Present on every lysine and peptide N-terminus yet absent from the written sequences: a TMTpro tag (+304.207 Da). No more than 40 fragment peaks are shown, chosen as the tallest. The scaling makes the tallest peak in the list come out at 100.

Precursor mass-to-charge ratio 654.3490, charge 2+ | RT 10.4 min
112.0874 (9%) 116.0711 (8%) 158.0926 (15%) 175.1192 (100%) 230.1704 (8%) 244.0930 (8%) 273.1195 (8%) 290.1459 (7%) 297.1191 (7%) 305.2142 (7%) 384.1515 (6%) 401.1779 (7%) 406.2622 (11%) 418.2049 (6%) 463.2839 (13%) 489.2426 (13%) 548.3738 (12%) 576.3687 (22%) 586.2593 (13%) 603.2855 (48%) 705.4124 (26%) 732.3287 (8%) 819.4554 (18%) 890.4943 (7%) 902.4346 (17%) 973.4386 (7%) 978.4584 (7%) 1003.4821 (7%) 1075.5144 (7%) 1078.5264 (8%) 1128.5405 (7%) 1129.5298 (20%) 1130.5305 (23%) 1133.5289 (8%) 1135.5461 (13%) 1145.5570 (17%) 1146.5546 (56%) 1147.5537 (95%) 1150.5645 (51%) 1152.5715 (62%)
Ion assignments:
mz,ion
112.09,immonium R-NH3
158.09,y1-NH3
175.12,y1
244.09,internal-EN
273.12,y2-NH3
290.15,y2
305.21,whole tag
401.18,y3-NH3
406.26,b1
418.20,y3
463.28,b2
489.24,y4
548.37,a3
576.37,b3
586.26,y5-NH3
603.29,y5
705.41,b4
732.33,y6
819.46,b5
890.49,b6
902.43,y8
Likeliest peptide: TGLENAQDR
P(correct): 0.99
Other candidates: nothing close
Calculated mass: 1306.6802 Da | Precursor error: +2.5 ppm | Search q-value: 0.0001 | Protein: E3 SUMO-protein ligase RanBP2 (Ranbp2, Q9ERU9) | Species: Mus musculus | Order taken from the database: none

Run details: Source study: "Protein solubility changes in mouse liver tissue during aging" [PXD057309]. The sample was taken from Mus musculus. Sample conditions: run type: fraction series; material: liver; fraction: 15. Peptides were produced with trypsin as the protease. MS2 spectra: HCD, acquired on Orbitrap Exploris 480.